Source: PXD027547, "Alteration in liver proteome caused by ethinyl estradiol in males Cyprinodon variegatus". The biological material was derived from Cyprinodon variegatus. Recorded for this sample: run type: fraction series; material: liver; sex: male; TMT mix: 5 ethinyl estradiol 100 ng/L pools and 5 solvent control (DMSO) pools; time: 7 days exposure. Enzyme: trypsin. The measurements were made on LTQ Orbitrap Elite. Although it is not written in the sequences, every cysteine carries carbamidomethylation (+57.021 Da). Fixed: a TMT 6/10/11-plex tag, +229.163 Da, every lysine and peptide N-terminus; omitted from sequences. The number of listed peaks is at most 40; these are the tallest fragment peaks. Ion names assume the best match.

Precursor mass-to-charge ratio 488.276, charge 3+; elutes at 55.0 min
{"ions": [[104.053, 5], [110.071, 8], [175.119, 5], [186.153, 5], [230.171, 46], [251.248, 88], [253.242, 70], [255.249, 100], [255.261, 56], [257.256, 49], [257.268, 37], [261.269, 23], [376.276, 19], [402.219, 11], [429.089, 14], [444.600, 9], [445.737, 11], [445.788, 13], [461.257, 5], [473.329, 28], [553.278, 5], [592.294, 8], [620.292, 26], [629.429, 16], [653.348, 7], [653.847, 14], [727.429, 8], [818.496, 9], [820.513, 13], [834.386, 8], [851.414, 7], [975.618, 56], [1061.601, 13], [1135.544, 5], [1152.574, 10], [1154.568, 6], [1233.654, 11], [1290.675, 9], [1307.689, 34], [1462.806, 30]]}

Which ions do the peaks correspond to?
104.053: imm. M
230.171: intact tag
376.276: y1
402.219: b2
461.257: a3
473.329: y2
592.294: a4
620.292: b4
629.429: y3
727.429: y4-NH3
834.386: b6
1061.601: y7
1462.806: p

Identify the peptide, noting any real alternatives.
{"GDSMVDRPK": "99%"}